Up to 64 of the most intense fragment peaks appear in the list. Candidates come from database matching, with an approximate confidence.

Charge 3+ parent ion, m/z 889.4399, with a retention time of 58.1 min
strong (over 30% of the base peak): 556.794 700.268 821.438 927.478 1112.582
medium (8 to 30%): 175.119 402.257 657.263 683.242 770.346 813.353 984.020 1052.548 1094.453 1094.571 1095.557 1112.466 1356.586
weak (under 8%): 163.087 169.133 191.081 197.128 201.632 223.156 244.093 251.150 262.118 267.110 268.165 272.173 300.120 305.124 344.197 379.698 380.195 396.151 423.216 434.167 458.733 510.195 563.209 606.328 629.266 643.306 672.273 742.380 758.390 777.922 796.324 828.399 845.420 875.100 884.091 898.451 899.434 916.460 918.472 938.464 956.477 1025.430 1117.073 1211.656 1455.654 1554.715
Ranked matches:
* [Carbamyl]-FNEEHIPDSPFVVPVASPSGDARR (confidence 99%)
Chemical formula: C117H176N34O38 | Precursor mass error: +3.5 ppm | Matched intensity: 90% | Cleavages seen: 16 of 23 | Species: Homo sapiens | Measured neutral mass: 2665.298 Da
Peak identities: [(927.48, "y18++"), (556.79, "y11++"), (821.44, "y16++"), (700.27, "b5"), (1112.58, "y11"), (813.35, "b6"), (1095.56, "y11-NH3"), (1094.57, "y11-H2O"), (984.02, "y19++"), (402.26, "y3"), (1052.55, "y20++"), (175.12, "y1"), (1094.45, "b9-H2O"), (683.24, "b5-NH3"), (1112.47, "b9"), (1356.59, "b11"), (606.33, "y12++"), (777.92, "y15++"), (643.31, "int PDSPFV"), (223.16, "int HI-CO"), (672.27, "a5"), (916.46, "y9"), (201.63, "y3++"), (758.39, "y7"), (251.15, "int HI"), (918.47, "y18-H2O++"), (1455.65, "b12"), (305.12, "b2"), (169.13, "int VP-CO"), (1117.07, "y21++"), (244.09, "int NE"), (796.32, "b6-NH3"), (434.17, "b3"), (899.43, "y9-NH3"), (563.21, "b4"), (845.42, "y8"), (163.09, "a1"), (1211.66, "y12"), (379.70, "y7++"), (197.13, "int VP"), (458.73, "y9++"), (1025.43, "b8"), (191.08, "b1"), (396.15, "int EEH"), (268.17, "int PVA"), (510.20, "int NEEH"), (267.11, "int EH"), (344.20, "int PFV"), (898.45, "y9-H2O"), (1554.72, "b13"), (300.12, "int PDS"), (380.20, "int EHI"), (423.22, "y8++"), (828.40, "y8-NH3")]

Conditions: Organism of origin: Homo sapiens. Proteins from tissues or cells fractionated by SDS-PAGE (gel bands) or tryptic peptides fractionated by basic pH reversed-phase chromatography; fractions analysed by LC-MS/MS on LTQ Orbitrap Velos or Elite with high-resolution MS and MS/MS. Sample details: clinical group: histologically normal; time: adult; material: natural killer cells; extract: basic reversed-phase peptide fractionation; method: basic reversed-phase fractionation, LTQ Orbitrap Elite; fraction: 04. Proteolytic enzyme: trypsin. Dissociation method: HCD.